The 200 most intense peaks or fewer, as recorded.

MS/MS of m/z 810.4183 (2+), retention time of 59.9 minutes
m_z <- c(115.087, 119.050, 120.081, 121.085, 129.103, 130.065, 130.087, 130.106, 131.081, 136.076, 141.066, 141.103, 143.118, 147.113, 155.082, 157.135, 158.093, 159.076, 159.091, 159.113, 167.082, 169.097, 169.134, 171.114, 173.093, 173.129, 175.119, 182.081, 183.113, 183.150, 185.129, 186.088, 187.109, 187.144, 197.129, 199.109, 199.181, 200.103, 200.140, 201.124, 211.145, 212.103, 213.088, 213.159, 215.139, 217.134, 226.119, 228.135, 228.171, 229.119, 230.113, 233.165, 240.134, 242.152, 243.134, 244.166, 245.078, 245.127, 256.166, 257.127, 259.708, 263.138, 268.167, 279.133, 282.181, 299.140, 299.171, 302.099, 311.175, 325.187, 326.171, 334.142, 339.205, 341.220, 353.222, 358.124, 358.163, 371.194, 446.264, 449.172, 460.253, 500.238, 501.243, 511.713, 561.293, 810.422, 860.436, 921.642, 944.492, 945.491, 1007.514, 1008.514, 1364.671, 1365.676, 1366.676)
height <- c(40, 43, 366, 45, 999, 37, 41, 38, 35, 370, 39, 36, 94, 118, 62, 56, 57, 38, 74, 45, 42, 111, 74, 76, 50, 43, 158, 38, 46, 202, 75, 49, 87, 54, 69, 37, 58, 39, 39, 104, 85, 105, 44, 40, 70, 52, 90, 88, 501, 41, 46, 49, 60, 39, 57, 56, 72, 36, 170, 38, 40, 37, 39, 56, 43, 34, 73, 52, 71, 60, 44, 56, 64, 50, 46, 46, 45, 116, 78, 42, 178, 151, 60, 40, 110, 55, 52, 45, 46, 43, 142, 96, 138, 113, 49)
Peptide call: [Carbamidomethyl]-VVDEIFDAIDEGLK (medium, 70%)
Neutral mass: 1618.822 Da
Assigned peaks: 120.081 [immonium F]; 121.085 [immonium F 13C]; 129.103 [a1]; 130.087 [y1-NH3]; 130.106 [a1 13C]; 147.113 [y1]; 228.171 [a2]; 256.166 [b2]; 302.099 [int DEG]; 334.142 [int FDA]; 358.163 [int DEI]; 371.194 [b3]; 446.264 [y4]; 500.238 [b4]; 501.243 [b4 13C]; 561.293 [y5]; 810.422 [prec²⁺]; 860.436 [y8]; 1007.514 [y9]; 1008.514 [y9 13C]; 1364.671 [y12]; 1365.676 [y12 13C]; 1366.676 [y12 13C2]

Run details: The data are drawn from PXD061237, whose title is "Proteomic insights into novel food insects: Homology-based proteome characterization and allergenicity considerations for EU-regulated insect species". Sample conditions: material: dried whole insect powder. The digestion used trypsin. The data come from Q Exactive HF.